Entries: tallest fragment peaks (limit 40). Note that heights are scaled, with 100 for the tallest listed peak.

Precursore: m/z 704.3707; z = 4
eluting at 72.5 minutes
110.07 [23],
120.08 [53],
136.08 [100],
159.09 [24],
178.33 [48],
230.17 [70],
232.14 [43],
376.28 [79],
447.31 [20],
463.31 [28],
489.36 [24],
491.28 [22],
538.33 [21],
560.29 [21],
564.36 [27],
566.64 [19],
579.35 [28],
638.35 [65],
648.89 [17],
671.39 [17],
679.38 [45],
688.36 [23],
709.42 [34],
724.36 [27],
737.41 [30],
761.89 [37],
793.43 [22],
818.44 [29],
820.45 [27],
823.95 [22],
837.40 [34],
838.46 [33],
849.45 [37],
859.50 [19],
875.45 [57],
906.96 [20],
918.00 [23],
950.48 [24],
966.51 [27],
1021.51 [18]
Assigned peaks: y1 (376.28), tag ion (230.17), y10-NH3²⁺ (638.35), b12²⁺ (875.45), imm F (120.08), y4 (679.38), b9²⁺ (761.89), b10²⁺ (818.44), y2 (463.31), y3 (564.36), b14-H2O²⁺ (966.51), imm W (159.09), b8²⁺ (688.36)
Peptide call: [TMT6plex]-NQQDDGK[TMT6plex]MFIGGLSWDTSK[TMT6plex]
Match confidence: 0.90
Calculated monoisotopic mass: 2813.4627 Da | Error: -3.2 ppm | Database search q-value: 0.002 | From protein: Heterogeneous nuclear ribonucleoprotein D-like (HNRNPDL, O14979) | Species: Homo sapiens | Order not shown by the fragments: N1-M8, L13-W15

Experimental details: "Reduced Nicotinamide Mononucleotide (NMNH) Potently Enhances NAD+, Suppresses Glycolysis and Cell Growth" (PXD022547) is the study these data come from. The sample is from Homo sapiens. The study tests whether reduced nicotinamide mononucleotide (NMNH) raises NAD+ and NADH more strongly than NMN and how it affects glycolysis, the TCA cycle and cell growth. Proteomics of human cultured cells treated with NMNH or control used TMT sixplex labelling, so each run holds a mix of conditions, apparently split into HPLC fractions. Sample details: material: cultured cells. Enzyme used for proteolysis: trypsin. Instrument: Orbitrap Fusion Lumos, HCD.